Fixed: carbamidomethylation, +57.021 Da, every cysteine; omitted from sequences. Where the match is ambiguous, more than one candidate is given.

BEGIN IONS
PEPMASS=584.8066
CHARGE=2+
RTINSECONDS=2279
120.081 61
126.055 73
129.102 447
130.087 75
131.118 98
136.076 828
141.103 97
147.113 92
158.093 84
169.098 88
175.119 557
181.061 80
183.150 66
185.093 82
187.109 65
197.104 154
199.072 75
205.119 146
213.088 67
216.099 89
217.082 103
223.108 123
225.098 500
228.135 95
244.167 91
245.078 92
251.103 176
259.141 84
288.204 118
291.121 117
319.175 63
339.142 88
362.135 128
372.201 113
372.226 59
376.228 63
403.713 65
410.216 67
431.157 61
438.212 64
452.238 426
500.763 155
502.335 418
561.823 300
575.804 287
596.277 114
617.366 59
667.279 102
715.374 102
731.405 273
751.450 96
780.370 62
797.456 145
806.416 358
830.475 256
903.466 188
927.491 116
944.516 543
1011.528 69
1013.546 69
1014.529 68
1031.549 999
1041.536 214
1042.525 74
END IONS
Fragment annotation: y9 = 1031.549 | y1 = 175.119 | y8 = 944.516 | b2 = 225.098 | y4 = 502.335 | precursor-H2O²⁺ = 575.804 | y6 = 731.405 | y7 = 830.475 | a2 = 197.104 | y8-NH3 = 927.491 | b6 = 667.279 | b3 = 339.142 | y1-NH3 = 158.093 | y2-NH3 = 259.141 | y9-H2O = 1013.546 | y9-NH3 = 1014.529 | a4 = 410.216 | b4 = 438.212 | b7 = 780.370 | y3-NH3 = 372.226 | y5 = 617.366
Top hit: HSNVNDLLTR 99%
Modified residues: none
Precursor mass error: -0.8 ppm
Intensity explained: 44%
Source protein: Beta-1-syntrophin (SNTB1, Q13884)
Location: 294-303
Precursor neutral mass: 1167.599 Da
Order not shown by the fragments: L8-T9

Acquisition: Biological source: Homo sapiens. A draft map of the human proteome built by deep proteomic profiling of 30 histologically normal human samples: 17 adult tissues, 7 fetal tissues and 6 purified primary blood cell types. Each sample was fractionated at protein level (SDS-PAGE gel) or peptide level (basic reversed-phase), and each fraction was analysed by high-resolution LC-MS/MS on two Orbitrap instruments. Sample conditions: clinical group: histologically normal; time: fetal; material: liver; extract: basic reversed-phase peptide fractionation; method: basic reversed-phase fractionation, LTQ Orbitrap Elite; fraction: 13. The spectra were recorded with HCD fragmentation.